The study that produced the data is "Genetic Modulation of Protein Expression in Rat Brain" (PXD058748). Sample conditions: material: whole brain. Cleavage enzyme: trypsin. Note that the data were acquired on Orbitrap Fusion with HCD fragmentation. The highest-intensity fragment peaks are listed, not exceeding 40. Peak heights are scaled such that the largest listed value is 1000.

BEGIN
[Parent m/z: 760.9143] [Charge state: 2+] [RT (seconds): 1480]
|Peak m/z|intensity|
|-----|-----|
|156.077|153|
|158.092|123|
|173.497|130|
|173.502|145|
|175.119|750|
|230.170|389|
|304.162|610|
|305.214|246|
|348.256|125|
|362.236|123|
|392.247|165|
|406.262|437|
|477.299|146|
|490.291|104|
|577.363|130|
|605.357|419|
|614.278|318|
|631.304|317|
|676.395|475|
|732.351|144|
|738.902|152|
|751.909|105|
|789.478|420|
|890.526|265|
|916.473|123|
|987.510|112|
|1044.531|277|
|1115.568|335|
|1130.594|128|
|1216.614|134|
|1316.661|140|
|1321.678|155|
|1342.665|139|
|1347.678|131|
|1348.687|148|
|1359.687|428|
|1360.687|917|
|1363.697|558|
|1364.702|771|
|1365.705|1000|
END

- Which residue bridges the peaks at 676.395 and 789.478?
  The gap amounts to 113.083; the matching residue is leucine or isoleucine (L/I) at residue mass 113.084.

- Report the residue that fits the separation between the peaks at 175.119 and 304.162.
  The difference is 129.043, which corresponds to glutamate (E), residue mass 129.043.

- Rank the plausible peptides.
  (+304.21)-TAGAALTPTEER 99%

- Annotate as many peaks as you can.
  * 158.092 = y1-NH3+
* 175.119 = y1+
* 304.162 = y2+
* 305.214 = intact tag
* 406.262 = b1+
* 477.299 = b2+
* 577.363 = a4+
* 605.357 = b4+
* 614.278 = y5-NH3+
* 631.304 = y5+
* 676.395 = b5+
* 732.351 = y6+
* 751.909 = precursor-H2O++
* 789.478 = b6+
* 890.526 = b7+
* 916.473 = y8+
* 987.510 = y9+
* 1044.531 = y10+
* 1115.568 = y11+

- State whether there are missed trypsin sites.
  None were missed.

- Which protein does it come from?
  Unconventional myosin-IXb (Myo9b, Q63358), residues 1313 to 1324.

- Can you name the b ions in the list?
  b1, b2, b4, b5, b6 and b7.

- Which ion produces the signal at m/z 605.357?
  The ion b4+ accounts for m/z 605.357: the first 4 residues (TAGA), charge 1+.